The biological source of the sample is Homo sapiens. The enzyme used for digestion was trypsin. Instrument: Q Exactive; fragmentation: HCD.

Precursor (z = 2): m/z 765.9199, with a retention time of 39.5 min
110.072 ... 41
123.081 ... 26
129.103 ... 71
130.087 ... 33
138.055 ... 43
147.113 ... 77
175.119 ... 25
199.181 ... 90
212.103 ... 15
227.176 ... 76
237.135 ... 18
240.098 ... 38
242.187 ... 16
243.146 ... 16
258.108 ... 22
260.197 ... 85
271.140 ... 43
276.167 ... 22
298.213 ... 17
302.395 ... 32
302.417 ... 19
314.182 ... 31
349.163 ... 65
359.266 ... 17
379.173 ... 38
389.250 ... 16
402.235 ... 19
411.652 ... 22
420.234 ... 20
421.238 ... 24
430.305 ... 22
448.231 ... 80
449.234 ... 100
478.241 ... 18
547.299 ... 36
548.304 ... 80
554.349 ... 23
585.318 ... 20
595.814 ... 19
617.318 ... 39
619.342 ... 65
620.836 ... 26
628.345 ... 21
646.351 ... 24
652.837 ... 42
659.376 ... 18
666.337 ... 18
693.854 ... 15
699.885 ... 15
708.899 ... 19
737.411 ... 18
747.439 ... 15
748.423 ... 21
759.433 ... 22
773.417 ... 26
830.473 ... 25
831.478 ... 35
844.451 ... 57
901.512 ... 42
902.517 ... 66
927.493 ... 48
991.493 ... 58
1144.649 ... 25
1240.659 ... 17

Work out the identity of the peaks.
y1 +K 147.113, y2 +L 260.197, y3 +V 359.266, y4 +A 430.305, y6 +ND 659.376, y7 +N 773.417, y8 +A 844.451, y9 +M[+15.9949] 991.493, y10²⁺ +K[+114.0429] 617.318, y11²⁺ +A 652.837, b2 +LL 227.176, b3 +A 298.213, y1-H2O 129.103, y1-NH3 130.087, y2-H2O 242.187, y9-CH4SO 927.493, y10-CH4SO²⁺ 585.318, y11-CH4SO 1240.659, y11-CH4SO²⁺ 620.836, a2 199.181

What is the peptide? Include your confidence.
LLAK[+114.0429]M[+15.9949]ANNDAVLK
Confidence in the match: secure
Next best: n/a

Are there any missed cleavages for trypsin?
No missed sites.

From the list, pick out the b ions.
b2 and b3.

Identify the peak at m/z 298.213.
m/z 298.213: b3, the first 3 residues (LLA), charge 1+.

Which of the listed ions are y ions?
y1, y2, y3, y4, y6, y7, y8, y9, y10 and y11.